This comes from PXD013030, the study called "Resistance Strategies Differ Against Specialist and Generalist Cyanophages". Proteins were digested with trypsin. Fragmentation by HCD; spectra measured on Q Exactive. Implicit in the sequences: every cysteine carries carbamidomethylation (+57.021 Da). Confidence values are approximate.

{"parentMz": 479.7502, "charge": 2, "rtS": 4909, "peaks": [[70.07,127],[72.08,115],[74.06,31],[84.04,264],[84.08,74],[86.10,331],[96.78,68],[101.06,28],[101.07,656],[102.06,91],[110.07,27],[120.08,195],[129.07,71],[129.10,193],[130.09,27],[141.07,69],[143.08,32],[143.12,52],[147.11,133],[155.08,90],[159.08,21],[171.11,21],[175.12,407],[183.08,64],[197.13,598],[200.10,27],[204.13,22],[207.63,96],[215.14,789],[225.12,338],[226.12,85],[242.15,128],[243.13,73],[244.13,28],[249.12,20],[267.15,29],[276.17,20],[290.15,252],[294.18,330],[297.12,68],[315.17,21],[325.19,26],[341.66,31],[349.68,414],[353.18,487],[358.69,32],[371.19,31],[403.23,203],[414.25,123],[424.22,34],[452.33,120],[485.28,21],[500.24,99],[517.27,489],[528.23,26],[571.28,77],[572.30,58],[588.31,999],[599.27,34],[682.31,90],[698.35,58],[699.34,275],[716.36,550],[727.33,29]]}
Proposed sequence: ELQANLDR
Certainty: 0.99
Modified residues: none | Calculated mass: 957.4880 Da | Share of listed intensity explained: 68% | Bond coverage: 6 of 7 | Stretches of unproven order: E1-L2
Fragment matches: 84.04 (E-H2O immonium) | 86.10 (L/I immonium) | 101.07 (Q immonium) | 102.06 (a1) | 175.12 (y1) | 200.10 (QA internal) | 215.14 (a2) | 225.12 (b2-H2O) | 242.15 (LQ internal) | 243.13 (b2) | 290.15 (y2) | 349.68 (y6-H2O 2+) | 353.18 (b3-H2O) | 358.69 (y6 2+) | 371.19 (b3) | 403.23 (y3) | 424.22 (b4-H2O) | 500.24 (y4-NH3) | 517.27 (y4) | 571.28 (y5-NH3) | 588.31 (y5) | 698.35 (y6-H2O) | 699.34 (y6-NH3) | 716.36 (y6)